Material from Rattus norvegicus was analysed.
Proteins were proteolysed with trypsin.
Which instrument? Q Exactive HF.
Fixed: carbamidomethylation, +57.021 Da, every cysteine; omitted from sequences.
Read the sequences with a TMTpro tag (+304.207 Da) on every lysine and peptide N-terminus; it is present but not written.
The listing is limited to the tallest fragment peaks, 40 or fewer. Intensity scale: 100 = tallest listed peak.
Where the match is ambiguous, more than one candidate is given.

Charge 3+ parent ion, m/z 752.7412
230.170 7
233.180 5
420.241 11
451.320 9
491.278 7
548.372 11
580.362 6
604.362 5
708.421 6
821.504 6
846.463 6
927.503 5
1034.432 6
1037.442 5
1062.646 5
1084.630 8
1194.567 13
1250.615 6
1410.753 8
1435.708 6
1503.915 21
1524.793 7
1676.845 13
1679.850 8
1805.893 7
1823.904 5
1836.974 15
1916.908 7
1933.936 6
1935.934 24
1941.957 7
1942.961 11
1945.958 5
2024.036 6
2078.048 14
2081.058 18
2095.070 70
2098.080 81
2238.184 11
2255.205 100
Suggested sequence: DAIQNPNDIQLQEK and a sodium ion in place of a proton (+21.982 Da), position not fixed by the fragments - strong
Protein's organism: Rattus norvegicus
Precursor neutral mass: 2255.202 Da
Ions assigned:
230.170 7 unknown
233.180 5 unknown
420.241 11 b1
451.320 9 y1
491.278 7 b2
548.372 11 unknown
580.362 6 y2
604.362 5 b3
708.421 6 y3
821.504 6 y4
846.463 6 b5
927.503 5 unknown
1034.432 6 unknown
1037.442 5 unknown
1062.646 5 y6
1084.630 8 unknown
1194.567 13 b8
1250.615 6 unknown
1410.753 8 y9
1435.708 6 b10
1503.915 21 unknown
1524.793 7 y10
1676.845 13 b12
1679.850 8 unknown
1805.893 7 b13
1823.904 5 unknown
1836.974 15 y13
1916.908 7 unknown
1933.936 6 unknown
1935.934 24 unknown
1941.957 7 unknown
1942.961 11 unknown
1945.958 5 unknown
2024.036 6 unknown
2078.048 14 unknown
2081.058 18 unknown
2095.070 70 unknown
2098.080 81 unknown
2238.184 11 unknown
2255.205 100 unknown